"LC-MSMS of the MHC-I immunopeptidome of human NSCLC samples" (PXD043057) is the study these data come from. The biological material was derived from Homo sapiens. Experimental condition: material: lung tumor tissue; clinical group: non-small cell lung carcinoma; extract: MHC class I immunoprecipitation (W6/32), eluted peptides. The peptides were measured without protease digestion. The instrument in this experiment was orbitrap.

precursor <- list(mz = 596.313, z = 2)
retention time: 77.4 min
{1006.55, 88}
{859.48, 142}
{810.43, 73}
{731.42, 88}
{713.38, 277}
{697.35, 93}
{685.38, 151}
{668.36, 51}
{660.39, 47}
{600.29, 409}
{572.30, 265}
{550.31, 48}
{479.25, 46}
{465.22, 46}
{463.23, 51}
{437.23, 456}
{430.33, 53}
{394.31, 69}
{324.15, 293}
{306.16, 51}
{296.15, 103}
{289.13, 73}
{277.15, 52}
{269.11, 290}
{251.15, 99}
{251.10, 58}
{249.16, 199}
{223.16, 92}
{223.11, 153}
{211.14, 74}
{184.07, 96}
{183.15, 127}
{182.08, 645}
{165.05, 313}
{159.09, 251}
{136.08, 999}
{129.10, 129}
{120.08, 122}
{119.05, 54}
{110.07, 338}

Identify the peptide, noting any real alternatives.
YLWHIPLSY (99%)

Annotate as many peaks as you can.
  136.08 Imm-Y
  182.08 y1+
  437.23 internal LWH
  600.29 b4+
  110.07 Imm-H
  324.15 internal WH
  269.11 y2+
  713.38 b5+
  572.30 a4+
  159.09 Imm-W
  249.16 a2+
  685.38 a5+
  183.15 internal IP-CO
  296.15 internal WH-CO
  251.15 internal HI
  223.16 internal HI-CO
  211.14 internal IP
  810.43 b6+
  251.10 y2-H2O+
  277.15 b2+
  463.23 b3+
  550.31 internal LWHI
  479.25 y4+

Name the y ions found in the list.
y1, y2 and y4.

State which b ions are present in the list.
b2, b3, b4, b5 and b6.

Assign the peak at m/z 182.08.
Peak m/z 182.08 -> y1+: the last residue (Y), charge 1+.

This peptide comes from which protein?
Leucyl-cystinyl aminopeptidase (LNPEP, Q9UIQ6), residues 650 to 658.